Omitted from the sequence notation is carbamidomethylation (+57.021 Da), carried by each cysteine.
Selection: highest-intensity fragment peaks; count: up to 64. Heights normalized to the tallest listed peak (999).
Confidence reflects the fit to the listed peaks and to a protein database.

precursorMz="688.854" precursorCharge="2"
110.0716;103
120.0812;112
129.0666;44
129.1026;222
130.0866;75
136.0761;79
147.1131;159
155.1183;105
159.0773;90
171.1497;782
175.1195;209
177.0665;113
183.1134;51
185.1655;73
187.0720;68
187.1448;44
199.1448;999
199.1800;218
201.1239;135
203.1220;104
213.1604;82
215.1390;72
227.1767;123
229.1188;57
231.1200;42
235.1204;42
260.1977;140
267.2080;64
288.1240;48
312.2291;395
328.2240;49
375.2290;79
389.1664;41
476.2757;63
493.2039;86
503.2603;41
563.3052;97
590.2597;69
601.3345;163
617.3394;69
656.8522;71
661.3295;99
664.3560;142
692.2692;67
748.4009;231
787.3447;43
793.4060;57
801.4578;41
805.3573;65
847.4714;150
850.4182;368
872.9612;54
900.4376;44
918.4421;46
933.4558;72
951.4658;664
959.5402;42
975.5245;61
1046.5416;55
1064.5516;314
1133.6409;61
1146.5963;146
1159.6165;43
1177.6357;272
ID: VMGNQVFPEVTR 90%
Calculated monoisotopic mass: 1375.6918 Da
Matched intensity: 14%
Bond coverage: 6 of 11
Source protein: Plakophilin-1 (PKP1, Q13835)
Species: Homo sapiens
Fragment assignments: 175.12 y1 | 601.33 y5 | 748.40 y6 | 847.47 y7 | 975.52 y8 | 1146.60 y10 | 231.12 b2 | 203.12 a2 | 120.08 immonium F

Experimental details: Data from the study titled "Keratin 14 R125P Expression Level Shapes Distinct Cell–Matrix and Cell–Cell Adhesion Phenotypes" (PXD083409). Sampled organism(s): Homo sapiens. Sample details: material: integrin adhesion complexes from keratinocytes; time: 72 h culture; extract: DTBP-crosslinked integrin adhesion complex isolation, in-gel trypsin digestion. Protein cleavage by trypsin. The instrument was Q Exactive HF.